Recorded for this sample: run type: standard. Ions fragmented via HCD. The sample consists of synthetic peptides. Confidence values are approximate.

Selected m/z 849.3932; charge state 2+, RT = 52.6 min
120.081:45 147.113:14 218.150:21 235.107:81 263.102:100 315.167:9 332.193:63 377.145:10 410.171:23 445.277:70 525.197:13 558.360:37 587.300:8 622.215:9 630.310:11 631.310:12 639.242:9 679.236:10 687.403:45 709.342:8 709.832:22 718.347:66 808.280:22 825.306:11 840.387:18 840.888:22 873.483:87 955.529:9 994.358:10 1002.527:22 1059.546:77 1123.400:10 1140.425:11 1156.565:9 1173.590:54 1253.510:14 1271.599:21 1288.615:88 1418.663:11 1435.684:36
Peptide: DFFDNGEWEILNAK
Confidence: 99%
PTMs: none; Elemental formula: C78H108N18O25; Calculated mass: 1696.7733 Da; Error: -0.9 ppm; Explained intensity: 97%
Peak identities: 120.081 [Imm-F] | 147.113 [y1+] | 218.150 [y2+] | 235.107 [a2+] | 263.102 [b2+] | 315.167 [y3-NH3+] | 332.193 [y3+] | 377.145 [FDN internal] | 410.171 [b3+] | 445.277 [y4+] | 525.197 [b4+] | 558.360 [y5+] | 587.300 [y10++] | 622.215 [b5-NH3+] | 639.242 [b5+] | 679.236 [b6-NH3+] | 687.403 [y6+] | 709.342 [y12-H2O++] | 709.832 [y12-NH3++] | 718.347 [y12++] | 808.280 [b7-NH3+] | 825.306 [b7+] | 840.387 [p-H2O++] | 840.888 [p-NH3++] | 873.483 [y7+] | 994.358 [b8-NH3+] | 1002.527 [y8+] | 1059.546 [y9+] | 1123.400 [b9-NH3+] | 1140.425 [b9+] | 1156.565 [y10-NH3+] | 1173.590 [y10+] | 1253.510 [b10+] | 1271.599 [y11-NH3+] | 1288.615 [y11+] | 1418.663 [y12-NH3+] | 1435.684 [y12+]